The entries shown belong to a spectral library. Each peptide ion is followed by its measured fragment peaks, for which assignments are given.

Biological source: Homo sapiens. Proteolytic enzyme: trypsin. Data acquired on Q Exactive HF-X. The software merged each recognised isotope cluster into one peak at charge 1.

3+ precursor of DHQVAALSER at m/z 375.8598
[102.06,41] (imm(E))
[110.07,446] (imm(H))
[112.09,86] (imm(R-NH3))
[115.09,57]
[116.07,113]
[125.90,22]
[135.84,24]
[136.08,124]
[140.93,31]
[150.06,22]
[157.13,100]
[157.13,61]
[158.09,124] (y1-NH3)
[161.20,29]
[162.00,31]
[171.14,53]
[175.12,559] (y1)
[175.16,43]
[183.11,27]
[186.15,24]
[189.09,68]
[193.10,21]
[193.64,22]
[198.55,21]
[201.12,22]
[214.37,517]
[217.08,89]
[218.10,26]
[225.10,42] (a2)
[226.62,108]
[230.17,999]
[247.20,25]
[248.18,182]
[249.54,23]
[253.09,417] (b2)
[255.95,72]
[266.13,44]
[266.69,38]
[269.13,31]
[288.01,202]
[290.01,54]
[328.17,77]
[331.26,159]
[344.22,142]
[358.07,95]
[358.23,29]
[359.25,165]
[360.07,65]
[363.14,55] (b3-H2O)
[381.15,418] (b3)
[391.19,320] (y3)
[427.81,24]
[429.27,33]
[447.31,29]
[449.13,25]
[468.28,35]
[480.22,180] (b4)
[485.28,36]
[504.28,163] (y4)
[551.26,98] (b5)
[575.32,158] (y5)
[592.52,23]
[622.30,28] (b6)
[1125.70,483]
Reliability: very strong

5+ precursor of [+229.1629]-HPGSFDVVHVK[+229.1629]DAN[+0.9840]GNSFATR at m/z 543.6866
[110.07,721] (imm(H))
[120.08,502] (imm(F))
[155.08,93] (int PG)
[158.09,54] (y1-NH3)
[170.12,223]
[173.15,107]
[175.12,187] (y1)
[176.16,73]
[184.12,75] (b1(2+))
[207.11,114] (int SF-CO)
[209.14,71] (int VH-CO)
[230.17,841] (cleaved tag)
[235.11,52] (int SF)
[237.14,82] (int VH)
[259.14,64] (y2-NH3)
[263.10,64] (int FD)
[276.17,80] (y2)
[339.23,308] (a1)
[347.20,341] (y3)
[350.14,85] (int SFD)
[367.23,997] (b1)
[376.28,184]
[407.16,49] (int GSFD)
[473.29,63] (int K[+229.1629]D)
[473.33,175]
[477.32,134]
[486.20,58]
[494.27,136] (y4)
[504.21,168] (int PGSFD)
[521.30,111] (b3)
[560.36,116]
[572.36,73] (int VK[+229.1629]D)
[581.31,85] (y5)
[590.33,78] (b4-H2O)
[608.34,85] (b4)
[608.37,69]
[659.36,91] (int K[+229.1629]DAN[+0.9840])
[709.42,111]
[709.42,70] (int HVK[+229.1629]D)
[750.33,147]
[752.37,303] (y7)
[758.43,71]
[856.38,62]
[867.40,112] (y8)
[870.43,999] (b6)
[895.48,130]
[938.43,108] (y9)
[969.50,257] (b7)
[1003.42,109]
[1048.48,50]
[1068.57,103] (b8)
[1076.48,79]
[1112.48,148]
[1140.48,188]
[1225.57,58]
[1253.56,71]
[1393.70,69] (y11-NH3)
[1410.72,245] (y11)
[1411.76,102]
[1492.77,58] (y12-NH3)
[1509.79,244] (y12)
[1629.97,62]
[1646.85,244] (y13)
[1776.98,78] (b12)
Reliability: very strong